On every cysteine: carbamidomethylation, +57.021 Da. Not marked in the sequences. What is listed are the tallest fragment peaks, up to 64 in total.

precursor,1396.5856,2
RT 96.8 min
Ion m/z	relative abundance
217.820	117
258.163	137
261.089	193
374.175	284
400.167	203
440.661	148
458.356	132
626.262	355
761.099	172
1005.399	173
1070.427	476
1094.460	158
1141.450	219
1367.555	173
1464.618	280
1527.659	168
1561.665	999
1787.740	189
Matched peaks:
1070.427 → y9
1141.450 → y10
1367.555 → y12
1464.618 → y13
1561.665 → y14
1787.740 → y16
261.089 → b2
374.175 → b3
400.167 → int PAAC
626.262 → int PAACPE
Peptide matches:
1. MELMTPAACPEPPPEAPTEDDHDEL, probability 0.90
Monoisotopic mass: 2791.1663 Da
Precursor error: -3.5 ppm
Intensity explained: 74%
Bonds covered: 8 of 24
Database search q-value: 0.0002
Cleavage: one end was not made by the enzyme
Order not fixed by the main ion series: M1-E2, M4-C9, P10-E11, P14-E15, P17-L25

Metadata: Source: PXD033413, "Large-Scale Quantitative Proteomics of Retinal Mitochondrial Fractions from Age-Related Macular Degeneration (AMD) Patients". Material from Homo sapiens was analysed. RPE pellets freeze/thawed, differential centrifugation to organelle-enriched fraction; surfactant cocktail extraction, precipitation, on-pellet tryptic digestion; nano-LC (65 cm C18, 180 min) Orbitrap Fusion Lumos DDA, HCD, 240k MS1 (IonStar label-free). Experimental condition: material: retinal pigment epithelium, organelle-enriched fraction; clinical group: no AMD (Minnesota Grading System stage 1). Digestion enzyme: trypsin. Mass spectrometer used: Orbitrap Fusion Lumos.